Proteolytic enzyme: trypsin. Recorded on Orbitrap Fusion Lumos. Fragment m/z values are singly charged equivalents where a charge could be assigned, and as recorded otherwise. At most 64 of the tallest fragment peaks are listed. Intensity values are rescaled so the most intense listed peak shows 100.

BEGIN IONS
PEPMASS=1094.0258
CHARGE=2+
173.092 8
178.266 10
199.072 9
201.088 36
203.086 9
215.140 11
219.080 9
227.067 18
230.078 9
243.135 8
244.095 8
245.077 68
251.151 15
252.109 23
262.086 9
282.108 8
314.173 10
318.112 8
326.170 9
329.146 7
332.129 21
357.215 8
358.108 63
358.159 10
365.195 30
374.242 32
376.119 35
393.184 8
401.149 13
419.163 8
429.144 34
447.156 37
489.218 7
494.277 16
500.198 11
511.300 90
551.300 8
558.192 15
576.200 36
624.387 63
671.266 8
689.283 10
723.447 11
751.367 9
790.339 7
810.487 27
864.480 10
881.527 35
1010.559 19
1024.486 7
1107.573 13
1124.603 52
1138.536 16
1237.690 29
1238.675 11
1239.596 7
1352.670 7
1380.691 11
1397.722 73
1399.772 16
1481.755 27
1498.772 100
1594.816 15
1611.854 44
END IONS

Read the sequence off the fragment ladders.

Neutral mass 2186.037 Da (precursor m/z 1094.0258, 2+).

y ladder as read from the C-terminus, with water plus a proton (19.018) as the base:
y? 374.242: +355.224 = unidentified residues
y? 511.300: +137.058 = H
y? 624.387: +113.087 = L/I
y? 723.447: +99.060 = V
y? 810.487: +87.040 = S
y? 881.527: +71.040 = A
y? 1010.559: +129.032 = E
y? 1124.603: +114.044 = N
y? 1237.690: +113.087 = L/I
y? 1397.722: +160.032 = C(+57.02)
y? 1498.772: +101.050 = T
y? 1611.854: +113.082 = L/I
Interval from the last y ion to the full peptide (MH+): 575.19 = unidentified residues

Starting from a proton (1.007), the b series reads from the N-terminus:
b2 245.077: +244.070 = maybe D + E, or M(+15.99) + P; order not shown
b3 376.119: +131.042 = M
b4 447.156: +71.037 = A
b5 576.200: +129.044 = E
b6 689.283: +113.083 = L/I
b7 790.339: +101.056 = T

Combined: [244.070 Da]MAELTC[Carbamidomethyl]LNEASVLH[355.224 Da]. These steps give only the mass of each gap. L = Leu or Ile.

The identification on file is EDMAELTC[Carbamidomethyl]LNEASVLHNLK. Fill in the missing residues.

ED accounts for the 244.070 gap (calc. 244.070).
NLK accounts for the 355.224 gap (calc. 355.222).
Calculated mass 2186.035 Da; observed 2186.037 Da.

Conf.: 99%
Annotated peaks: 1498.772 y13+, 511.300 y4+, 1397.722 y12+, 245.077 b2+, 624.387 y5+, 358.108 b3-H2O+, 1124.603 y10+, 1611.854 y14+, 447.156 b4+, 576.200 b5+, 201.088 AE internal, 881.527 y8+, 376.119 b3+, 429.144 b4-H2O+, 374.242 y3+, 365.195 LHN internal, 1237.690 y11+, 1481.755 y13-NH3+, 810.487 y7+, 252.109 HN internal, 332.129 MAE internal, 1010.559 y9+, 227.067 b2-H2O+, 494.277 y4-NH3+, 1594.816 y14-NH3+, 558.192 b5-H2O+, 251.151 LH internal, 1107.573 y10-NH3+, 723.447 y6+, 1380.691 y12-NH3+, 215.140 LT internal, 314.173 AEL internal, 689.283 b6+, 203.086 MA internal, 262.086 TC[Carbamidomethyl] internal, 419.163 a4+, 671.266 b6-H2O+, 318.112 DMA internal, 357.215 y3-NH3+, 173.092 AE-CO internal, 244.095 NE internal, 243.135 EL internal, 489.218 TC[Carbamidomethyl]LN internal, 790.339 b7+